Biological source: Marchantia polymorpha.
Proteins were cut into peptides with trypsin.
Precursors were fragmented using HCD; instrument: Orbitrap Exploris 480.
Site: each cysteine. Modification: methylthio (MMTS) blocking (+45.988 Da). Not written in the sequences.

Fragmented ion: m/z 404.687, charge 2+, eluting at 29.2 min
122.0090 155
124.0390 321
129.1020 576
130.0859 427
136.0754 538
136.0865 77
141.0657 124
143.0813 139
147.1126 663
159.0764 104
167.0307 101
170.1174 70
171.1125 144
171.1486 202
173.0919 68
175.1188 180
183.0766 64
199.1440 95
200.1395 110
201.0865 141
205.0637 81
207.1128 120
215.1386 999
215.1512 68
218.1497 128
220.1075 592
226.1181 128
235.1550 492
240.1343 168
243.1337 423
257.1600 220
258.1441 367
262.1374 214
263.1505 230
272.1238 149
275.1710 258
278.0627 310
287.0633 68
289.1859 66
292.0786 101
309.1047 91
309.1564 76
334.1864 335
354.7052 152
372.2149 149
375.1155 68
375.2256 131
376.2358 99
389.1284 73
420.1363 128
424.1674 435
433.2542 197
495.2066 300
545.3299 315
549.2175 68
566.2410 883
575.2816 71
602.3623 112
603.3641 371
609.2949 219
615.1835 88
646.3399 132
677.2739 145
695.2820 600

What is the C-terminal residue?
Lysine (K).

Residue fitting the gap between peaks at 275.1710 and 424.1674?
The gap amounts to 148.9964; the matching residue is cysteine (C) with methylthio (MMTS) blocking at residue mass 148.9969.

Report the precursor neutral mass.
Evaluating 2 × (m/z − 1.00728) gives 807.359 Da.

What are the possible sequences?
  IEAACQK (99%)

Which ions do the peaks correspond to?
129.1020 [y1-H2O], 130.0859 [y1-NH3], 147.1126 [y1], 215.1386 [a2], 243.1337 [b2], 257.1600 [y2-H2O], 258.1441 [y2-NH3], 272.1238 [internal-EAA], 275.1710 [y2], 292.0786 [internal-AAC], 420.1363 [internal-AACQ], 424.1674 [y3], 495.2066 [y4], 549.2175 [y5-NH3], 566.2410 [y5], 677.2739 [y6-H2O], 695.2820 [y6]

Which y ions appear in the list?
y1, y2, y3, y4, y5 and y6.